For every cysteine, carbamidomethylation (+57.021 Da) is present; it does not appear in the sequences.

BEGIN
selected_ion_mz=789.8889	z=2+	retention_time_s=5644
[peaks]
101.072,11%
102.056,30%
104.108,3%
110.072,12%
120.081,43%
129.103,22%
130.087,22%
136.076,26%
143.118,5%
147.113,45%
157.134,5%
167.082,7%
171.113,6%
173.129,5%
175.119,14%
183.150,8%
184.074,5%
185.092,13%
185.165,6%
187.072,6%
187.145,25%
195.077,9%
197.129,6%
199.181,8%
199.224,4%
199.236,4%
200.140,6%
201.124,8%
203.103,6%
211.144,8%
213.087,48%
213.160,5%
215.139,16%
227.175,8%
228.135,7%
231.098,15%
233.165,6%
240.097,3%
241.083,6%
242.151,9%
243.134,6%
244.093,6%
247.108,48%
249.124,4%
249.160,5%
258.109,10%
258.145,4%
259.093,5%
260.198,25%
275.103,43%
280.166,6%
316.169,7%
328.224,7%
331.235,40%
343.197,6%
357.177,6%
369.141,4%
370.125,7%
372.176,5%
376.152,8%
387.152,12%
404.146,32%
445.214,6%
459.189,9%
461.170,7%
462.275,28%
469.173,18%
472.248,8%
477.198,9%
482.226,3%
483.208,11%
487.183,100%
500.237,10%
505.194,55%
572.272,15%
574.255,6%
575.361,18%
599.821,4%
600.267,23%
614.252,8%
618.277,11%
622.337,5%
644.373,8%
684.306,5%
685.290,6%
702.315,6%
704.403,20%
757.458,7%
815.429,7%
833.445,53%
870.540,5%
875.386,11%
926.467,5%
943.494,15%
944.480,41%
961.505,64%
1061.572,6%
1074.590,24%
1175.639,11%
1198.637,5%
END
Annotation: 101.072 imm. Q, 102.056 imm. E, 129.103 y1-H2O, 130.087 y1-NH3, 136.076 imm. Y, 147.113 y1, 187.145 int TL-CO, 197.129 int TL-H2O, 203.103 int ET-CO, 213.087 int ET-H2O, 215.139 int TL, 231.098 int ET, 240.097 int QE-H2O, 241.083 int EE-H2O, 242.151 int LQ, 243.134 int EL, 247.108 a2, 258.109 int QE, 259.093 int EE, 260.198 y2, 275.103 b2, 316.169 int LMA, 331.235 y3, 343.197 int TLQ, 369.141 int QEE-H2O, 372.176 int EEL, 376.152 a3, 387.152 int QEE, 404.146 b3, 445.214 int ELMA, 462.275 y4, 472.248 y8-H2O²⁺, 477.198 a4, 487.183 b4-H2O, 500.237 int LQEE, 505.194 b4, 575.361 y5, 600.267 b5-H2O, 618.277 b5, 704.403 y6, 815.429 y7-H2O, 833.445 y7, 875.386 b7, 943.494 y8-H2O, 944.480 y8-NH3, 961.505 y8, 1074.590 y9, 1175.639 y10
Candidate sequences:
1. (-17.03)-QYETLQEELMALK: very strong
Modified residues: cyclisation to pyroglutamate on the N-terminus
Molecular formula: C70H111N15O24S
Precursor error: -0.9 ppm
Share of listed intensity explained: 73%
Cleavages seen: 11 of 12
Protein: Keratin, type I cytoskeletal 9 (KRT9, P35527)
Species: Homo sapiens
Measured neutral mass: 1577.763 Da
Order not shown by the fragments: Q1-Y2

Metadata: Source organism: Homo sapiens. The sample: material: saliva; clinical group: healthy; fraction: 2. Note that fragmentation was by HCD.